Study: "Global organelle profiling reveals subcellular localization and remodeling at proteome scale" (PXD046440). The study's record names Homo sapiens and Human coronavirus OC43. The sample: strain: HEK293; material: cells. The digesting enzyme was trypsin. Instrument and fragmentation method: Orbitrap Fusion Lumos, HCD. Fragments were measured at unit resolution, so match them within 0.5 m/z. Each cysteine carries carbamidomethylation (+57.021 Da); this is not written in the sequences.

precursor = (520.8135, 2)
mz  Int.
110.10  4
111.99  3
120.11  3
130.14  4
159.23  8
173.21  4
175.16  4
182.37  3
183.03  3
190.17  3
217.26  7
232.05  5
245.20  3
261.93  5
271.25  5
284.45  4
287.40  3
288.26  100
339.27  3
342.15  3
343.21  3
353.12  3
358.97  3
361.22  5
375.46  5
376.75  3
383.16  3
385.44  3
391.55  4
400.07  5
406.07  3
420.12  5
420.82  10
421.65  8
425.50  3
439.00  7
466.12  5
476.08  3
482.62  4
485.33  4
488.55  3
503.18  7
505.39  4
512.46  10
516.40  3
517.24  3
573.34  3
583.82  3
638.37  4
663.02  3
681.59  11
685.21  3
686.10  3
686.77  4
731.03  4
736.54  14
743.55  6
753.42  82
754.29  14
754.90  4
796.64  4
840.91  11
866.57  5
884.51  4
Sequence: EASPLRVIR [0.50]; alternatively RLSLPADIR [0.10]
Precursor neutral mass: 1039.612 Da
Fragment assignments (best match): 173.21 is a2 | 175.16 is y1 | 183.03 is b2-18 | 288.26 is y2 or b3 | 420.82 is y7^2+ | 736.54 is b7-17 or y6-17 | 753.42 is y6 or b7 | 866.57 is b8